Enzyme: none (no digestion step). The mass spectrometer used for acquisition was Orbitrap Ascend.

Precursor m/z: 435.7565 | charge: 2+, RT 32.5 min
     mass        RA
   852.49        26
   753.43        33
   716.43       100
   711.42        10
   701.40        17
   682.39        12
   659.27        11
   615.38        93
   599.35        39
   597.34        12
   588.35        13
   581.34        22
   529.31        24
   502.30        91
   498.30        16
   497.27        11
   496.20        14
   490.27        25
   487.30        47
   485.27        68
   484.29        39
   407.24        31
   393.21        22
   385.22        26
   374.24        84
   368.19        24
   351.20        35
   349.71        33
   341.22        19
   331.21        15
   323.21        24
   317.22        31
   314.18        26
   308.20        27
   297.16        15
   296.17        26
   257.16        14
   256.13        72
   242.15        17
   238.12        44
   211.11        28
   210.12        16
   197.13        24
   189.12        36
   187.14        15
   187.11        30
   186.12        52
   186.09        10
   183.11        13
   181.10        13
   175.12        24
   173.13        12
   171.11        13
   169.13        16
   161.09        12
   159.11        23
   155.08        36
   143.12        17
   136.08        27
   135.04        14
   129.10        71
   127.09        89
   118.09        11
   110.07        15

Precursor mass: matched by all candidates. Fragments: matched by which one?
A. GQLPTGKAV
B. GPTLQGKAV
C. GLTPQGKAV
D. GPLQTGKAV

The answer is B. Number of matched b and y ions: 9 for A, 14 for B, 11 for C and 10 for D.

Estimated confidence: 0.99
Labelled peaks:
  118.09 y1
  127.09 a2
  155.08 b2
  171.11 y2-H2O
  186.09 int QG
  186.12 int GK
  189.12 y2
  238.12 b3-H2O
  242.15 int LQ
  256.13 b3
  257.16 int GKA
  308.20 y6 2+
  314.18 int QGK
  317.22 y3
  349.71 y7-H2O 2+
  351.20 b4-H2O
  374.24 y4
  385.22 int QGKA
  407.24 y8 2+
  485.27 y5-NH3
  497.27 b5
  502.30 y5
  615.38 y6
  682.39 b7
  716.43 y7
  753.43 b8